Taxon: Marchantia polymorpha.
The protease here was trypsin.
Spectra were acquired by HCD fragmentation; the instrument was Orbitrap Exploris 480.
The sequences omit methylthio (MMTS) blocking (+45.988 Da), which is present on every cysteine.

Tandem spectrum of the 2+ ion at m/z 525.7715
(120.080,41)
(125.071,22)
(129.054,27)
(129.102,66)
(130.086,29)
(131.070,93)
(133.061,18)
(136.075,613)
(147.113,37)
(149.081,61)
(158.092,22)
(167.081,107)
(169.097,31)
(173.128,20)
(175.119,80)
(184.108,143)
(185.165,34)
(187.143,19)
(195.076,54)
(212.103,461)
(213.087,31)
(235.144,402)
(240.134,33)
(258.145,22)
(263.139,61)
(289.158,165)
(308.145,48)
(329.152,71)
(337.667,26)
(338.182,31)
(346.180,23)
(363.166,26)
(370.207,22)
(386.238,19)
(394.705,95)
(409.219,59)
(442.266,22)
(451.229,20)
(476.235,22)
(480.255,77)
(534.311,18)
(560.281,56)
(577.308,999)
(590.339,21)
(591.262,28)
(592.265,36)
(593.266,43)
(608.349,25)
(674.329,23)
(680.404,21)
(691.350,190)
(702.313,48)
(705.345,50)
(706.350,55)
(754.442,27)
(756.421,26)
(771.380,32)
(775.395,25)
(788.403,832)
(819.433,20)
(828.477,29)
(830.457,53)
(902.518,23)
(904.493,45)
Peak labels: y1 +R 175.119; y2 +Y 338.182; y3 +A 409.219; y4 +A 480.255; y5 +P 577.308; y5(2+) 289.158; y6 +N 691.350; y6(2+) 346.180; y7 +P 788.403; y7(2+) 394.705; y8(2+) +Y 476.235; b2 +VY 263.139; y1-17 158.092; y5-17 560.281; y6-17 674.329; y6-17(2+) 337.667; y7-17 771.380; a2 235.144; internal PA 169.097; internal PN-28 184.108; internal PN 212.103; internal PAA 240.134; internal PNPAA 451.229; imm. Y 136.075
Match: VYPNPAAYR, probability 99%
Formula: C49H71N13O13
Calculated monoisotopic mass: 1049.5294 Da
Error: -0.9 ppm
Matched intensity: 75%
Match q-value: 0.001
Species: Marchantia polymorpha
Measured neutral mass: 1049.528 Da